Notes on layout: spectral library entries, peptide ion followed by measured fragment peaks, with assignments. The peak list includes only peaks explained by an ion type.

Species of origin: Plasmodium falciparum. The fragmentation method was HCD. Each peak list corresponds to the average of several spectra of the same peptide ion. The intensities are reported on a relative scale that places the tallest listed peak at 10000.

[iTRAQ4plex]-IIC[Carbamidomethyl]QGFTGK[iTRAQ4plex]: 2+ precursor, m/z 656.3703
x=133.0430; ab=1321; ion=imm C(cam) / x=145.1078; ab=2458; ion=whole tag
x=230.1974; ab=674; ion=a1 / x=258.1925; ab=755; ion=b1
x=291.2152; ab=4775; ion=y1 / x=348.2363; ab=4835; ion=y2
x=371.2774; ab=773; ion=b2 / x=449.2840; ab=5790; ion=y3
x=503.3145; ab=1277; ion=a3 / x=531.3079; ab=920; ion=b3
x=596.3526; ab=3102; ion=y4 / x=631.3694; ab=661; ion=a4
x=641.3531; ab=4842; ion=b4-H2O / x=647.3625; ab=1482; ion=parent-H2O(2+)
x=647.8599; ab=2312; ion=parent-NH3(2+) / x=653.3740; ab=10000; ion=y5
x=659.3693; ab=1683; ion=b4 / x=716.3901; ab=989; ion=b5
x=763.4187; ab=795; ion=y6-H2O / x=764.4080; ab=2364; ion=y6-NH3
x=781.4350; ab=1992; ion=y6 / x=835.4622; ab=527; ion=a6
x=863.4523; ab=574; ion=b6 / x=924.4427; ab=903; ion=y7-NH3
x=941.4614; ab=3753; ion=y7 / x=1054.5464; ab=3204; ion=y8
Confidence: firm, 99%

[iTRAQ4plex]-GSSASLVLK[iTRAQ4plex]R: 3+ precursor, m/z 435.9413
x=145.1082; ab=5126; ion=whole tag / x=158.0926; ab=1700; ion=y1-NH3
x=174.1348; ab=827; ion=a1 / x=175.1191; ab=10000; ion=y1
x=202.1291; ab=871; ion=b1 / x=280.7039; ab=849; ion=y3(2+)
x=289.1631; ab=722; ion=b2 / x=330.2389; ab=1743; ion=y4(2+)
x=358.1850; ab=1531; ion=b3-H2O / x=376.1965; ab=1249; ion=b3
x=386.2887; ab=1101; ion=internal LK[iTRAQ4plex] / x=386.7812; ab=1167; ion=y5(2+)
x=419.2379; ab=772; ion=a4 / x=429.2222; ab=2272; ion=b4-H2O
x=429.9387; ab=2508; ion=parent-H2O(3+) / x=430.2968; ab=2188; ion=y6(2+)
x=447.2335; ab=2930; ion=b4 / x=447.3170; ab=1783; ion=y2
x=465.8154; ab=1328; ion=y7(2+) / x=485.3576; ab=614; ion=internal VLK[iTRAQ4plex]
x=506.2697; ab=974; ion=a5 / x=509.3309; ab=2621; ion=y8(2+)
x=516.2544; ab=8416; ion=b5-H2O / x=534.2651; ab=7816; ion=b5
x=543.3753; ab=2869; ion=y3-NH3 / x=552.8479; ab=3692; ion=y9(2+)
x=560.4009; ab=5578; ion=y3 / x=566.3533; ab=2743; ion=b9(2+)
x=629.3382; ab=4797; ion=b6-H2O / x=642.4426; ab=1480; ion=y4-NH3
x=647.3499; ab=3531; ion=b6 / x=659.4694; ab=5241; ion=y4
x=746.4195; ab=1825; ion=b7 / x=772.5532; ab=1595; ion=y5
x=859.5862; ab=2758; ion=y6 / x=930.6205; ab=617; ion=y7
Confidence: firm, 99%